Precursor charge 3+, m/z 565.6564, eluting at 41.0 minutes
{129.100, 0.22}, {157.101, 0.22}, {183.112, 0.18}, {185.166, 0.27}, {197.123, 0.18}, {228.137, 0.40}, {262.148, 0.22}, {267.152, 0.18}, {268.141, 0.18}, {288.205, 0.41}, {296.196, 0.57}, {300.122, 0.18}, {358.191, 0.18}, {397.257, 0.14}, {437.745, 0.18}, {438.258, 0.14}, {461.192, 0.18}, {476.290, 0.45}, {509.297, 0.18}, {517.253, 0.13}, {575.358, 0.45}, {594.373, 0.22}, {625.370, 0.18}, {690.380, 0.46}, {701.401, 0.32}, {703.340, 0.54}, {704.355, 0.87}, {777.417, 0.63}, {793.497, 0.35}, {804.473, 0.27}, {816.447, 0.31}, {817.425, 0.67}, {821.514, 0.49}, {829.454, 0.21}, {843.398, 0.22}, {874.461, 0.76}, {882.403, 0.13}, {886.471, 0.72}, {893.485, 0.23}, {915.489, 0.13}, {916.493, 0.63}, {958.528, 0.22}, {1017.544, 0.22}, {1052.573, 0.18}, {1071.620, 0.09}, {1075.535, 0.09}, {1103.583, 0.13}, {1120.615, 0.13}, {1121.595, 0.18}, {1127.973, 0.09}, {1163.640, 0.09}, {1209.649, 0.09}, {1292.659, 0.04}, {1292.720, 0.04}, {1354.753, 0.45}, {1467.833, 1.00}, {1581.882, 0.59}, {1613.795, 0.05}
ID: LNLQRPVPSDVTISR (0.99)
Elemental formula: C73H127N23O23; Mass error: -0.1 ppm; Intensity explained: 42%; Neutral mass: 1693.947 Da
Labelled peaks: 1467.833 (y_13) | 874.461 (y_8) | 777.417 (y_7) | 1581.882 (y_14) | 821.514 (b_7) | 690.380 (y_6) | 476.290 (y_4) | 1354.753 (y_12) | 575.358 (y_5) | 228.137 (b_2) | 804.473 (b_7-NH3) | 262.148 (y_2) | 300.122 (int PSD) | 437.745 (y_8^2) | 625.370 (b_5) | 1052.573 (y_10-H2O) | 1103.583 (b_10-NH3) | 1120.615 (b_10) | 1209.649 (y_11-NH3)

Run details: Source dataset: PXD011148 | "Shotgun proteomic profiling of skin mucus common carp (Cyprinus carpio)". The sample comes from Cyprinus carpio. Mucus solubilized in urea/thiourea/CHAPS lysis buffer, sonicated; 1D SDS-PAGE, silver staining, in-gel trypsin digestion; nano-LC on a 25 cm PepMap C18 column, TripleTOF 5600+ with IDA library runs and SWATH quantification. Digestion protease: trypsin. The mass spectrometer was TripleTOF 5600.